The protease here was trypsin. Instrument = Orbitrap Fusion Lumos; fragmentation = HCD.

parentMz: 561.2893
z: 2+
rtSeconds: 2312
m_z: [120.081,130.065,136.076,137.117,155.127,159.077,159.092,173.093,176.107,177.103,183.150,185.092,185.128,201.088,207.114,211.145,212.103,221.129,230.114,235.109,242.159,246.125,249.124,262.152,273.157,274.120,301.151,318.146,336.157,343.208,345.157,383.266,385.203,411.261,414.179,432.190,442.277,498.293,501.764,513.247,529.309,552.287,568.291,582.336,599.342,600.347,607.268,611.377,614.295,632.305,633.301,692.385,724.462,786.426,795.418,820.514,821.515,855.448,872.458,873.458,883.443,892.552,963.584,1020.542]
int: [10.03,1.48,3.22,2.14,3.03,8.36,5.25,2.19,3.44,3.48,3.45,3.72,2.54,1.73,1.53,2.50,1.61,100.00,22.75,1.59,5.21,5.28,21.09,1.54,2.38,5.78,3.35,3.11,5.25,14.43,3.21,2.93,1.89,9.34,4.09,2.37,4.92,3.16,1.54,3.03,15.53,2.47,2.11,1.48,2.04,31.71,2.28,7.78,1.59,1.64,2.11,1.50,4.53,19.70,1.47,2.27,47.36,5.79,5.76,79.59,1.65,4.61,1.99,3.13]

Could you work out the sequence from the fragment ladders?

Given a precursor m/z of 561.2893 and a charge of 2+, the neutral mass equals 1120.564 Da.

y-ion series, C-terminus onward, starting at 19.018 (water plus a proton):
y1 155.127: +136.109 = K(+8.01)
y2 242.159: +87.032 = S
y3 343.208: +101.049 = T
y4 442.277: +99.069 = V
y5 529.309: +87.032 = S
y6 600.347: +71.038 = A
y7 786.426: +186.079 = W
y8 873.458: +87.032 = S
MH+ exceeds the last y ion by 248.11, corresponding to maybe F + T; order not shown

Reading from the N-terminal end, the b series starts at a proton (1.007):
b2 249.124: +248.117 = maybe F + T; order not shown
b3 336.157: +87.033 = S

What the steps support is [248.117 Da]SWASVTSK[Label:13C(6)15N(2)]; they leave the rest open.

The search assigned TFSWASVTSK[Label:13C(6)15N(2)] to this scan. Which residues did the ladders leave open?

- TF: calculated 248.116, observed 248.117
Peptide mass: 1120.564 Da (calculated).

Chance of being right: 99%
Peak labels:
120.081 Imm-F
137.117 y1-H2O
155.127 y1
159.077 int AS
159.092 Imm-W
207.114 int FS-CO
221.129 a2
235.109 int FS
242.159 y2
246.125 int SW-CO
249.124 b2
274.120 int SW
318.146 b3-H2O
336.157 b3
343.208 y3
345.157 int SWA
385.203 y7-NH3++
432.190 int SWAS
442.277 y4
501.764 y9-H2O++
529.309 y5
552.287 precursor-H2O++
582.336 y6-H2O
600.347 y6
786.426 y7
855.448 y8-H2O
873.458 y8